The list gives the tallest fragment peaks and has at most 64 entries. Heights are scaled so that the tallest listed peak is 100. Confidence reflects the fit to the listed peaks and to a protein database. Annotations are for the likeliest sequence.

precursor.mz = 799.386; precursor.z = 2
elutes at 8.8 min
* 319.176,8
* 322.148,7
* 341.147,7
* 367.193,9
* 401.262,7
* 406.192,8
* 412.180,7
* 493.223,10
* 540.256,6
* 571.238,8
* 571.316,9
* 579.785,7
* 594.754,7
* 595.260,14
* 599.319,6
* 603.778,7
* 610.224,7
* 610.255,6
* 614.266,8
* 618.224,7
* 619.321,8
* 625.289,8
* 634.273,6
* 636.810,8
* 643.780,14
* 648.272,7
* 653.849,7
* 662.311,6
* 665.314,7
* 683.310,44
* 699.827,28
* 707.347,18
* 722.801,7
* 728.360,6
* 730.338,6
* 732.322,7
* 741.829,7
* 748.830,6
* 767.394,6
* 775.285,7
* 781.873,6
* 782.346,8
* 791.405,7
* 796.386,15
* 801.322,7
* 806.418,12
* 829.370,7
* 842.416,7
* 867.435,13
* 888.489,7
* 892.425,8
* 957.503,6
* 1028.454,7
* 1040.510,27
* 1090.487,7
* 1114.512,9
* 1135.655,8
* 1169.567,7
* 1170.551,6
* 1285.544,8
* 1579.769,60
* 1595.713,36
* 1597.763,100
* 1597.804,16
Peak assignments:
* 1597.76 = p
* 1040.51 = y10
* 707.35 = y7
* 806.42 = y8
* 493.22 = y5
* 406.19 = y4
* 341.15 = b3-NH3
* 1169.57 = y11
* 412.18 = b4-NH3
Best match: QTQAESFVLTSSDGK
How sure: probable
Mods: none
Protein match: Intraflagellar transport protein 80 homolog (Ift80, Q8K057)
Position in protein: 74-88
Observed mass: 1596.757 Da

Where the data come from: Sample source (organism): Mus musculus. Experimental condition: method: nanoLC-MS/MS, timsTOF Pro. The protease used was trypsin.